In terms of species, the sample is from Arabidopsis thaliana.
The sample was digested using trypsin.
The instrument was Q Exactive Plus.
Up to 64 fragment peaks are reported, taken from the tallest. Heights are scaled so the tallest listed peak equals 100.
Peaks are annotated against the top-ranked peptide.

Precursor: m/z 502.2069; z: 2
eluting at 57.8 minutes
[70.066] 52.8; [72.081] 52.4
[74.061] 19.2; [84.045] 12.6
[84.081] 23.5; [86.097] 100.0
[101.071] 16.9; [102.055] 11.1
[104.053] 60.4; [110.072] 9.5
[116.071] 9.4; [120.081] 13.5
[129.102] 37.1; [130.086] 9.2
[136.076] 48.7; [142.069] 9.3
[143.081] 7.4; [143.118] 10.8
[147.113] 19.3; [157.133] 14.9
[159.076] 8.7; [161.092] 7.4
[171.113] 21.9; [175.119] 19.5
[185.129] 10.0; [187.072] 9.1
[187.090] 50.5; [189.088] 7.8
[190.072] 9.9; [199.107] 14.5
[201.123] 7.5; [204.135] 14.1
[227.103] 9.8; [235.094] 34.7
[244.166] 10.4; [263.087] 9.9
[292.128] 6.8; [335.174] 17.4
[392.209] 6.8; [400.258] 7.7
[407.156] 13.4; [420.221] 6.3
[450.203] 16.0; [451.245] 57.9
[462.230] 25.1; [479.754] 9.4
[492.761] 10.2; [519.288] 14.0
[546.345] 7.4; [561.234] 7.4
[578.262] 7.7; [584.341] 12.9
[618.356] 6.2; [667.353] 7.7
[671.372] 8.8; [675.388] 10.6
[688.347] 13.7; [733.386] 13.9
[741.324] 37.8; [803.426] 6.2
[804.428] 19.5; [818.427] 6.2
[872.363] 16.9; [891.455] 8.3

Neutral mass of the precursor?
1002.399 Da, obtained as 2 × (m/z − 1.00728).

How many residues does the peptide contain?
Its length is 8 residues.

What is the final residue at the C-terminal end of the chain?
Lysine, symbol K.

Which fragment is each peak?
147.113 [y1], 204.135 [y2], 335.174 [y3], 450.203 [y4], 578.262 [y5], 741.324 [y6], 872.363 [y7], 263.087 [b2], 129.102 [y1-H2O], 130.086 [y1-NH3], 561.234 [y5-NH3], 235.094 [a2], 407.156 [internal YQD], 84.045 [immonium Q-NH3], 84.081 [immonium K-NH3], 101.071 [immonium Q], 104.053 [immonium M], 136.076 [immonium Y]

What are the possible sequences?
MMYQDMGK (very strong)

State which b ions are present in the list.
b2.

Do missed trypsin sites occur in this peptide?
No site was missed.

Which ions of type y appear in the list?
y1, y2, y3, y4, y5, y6 and y7.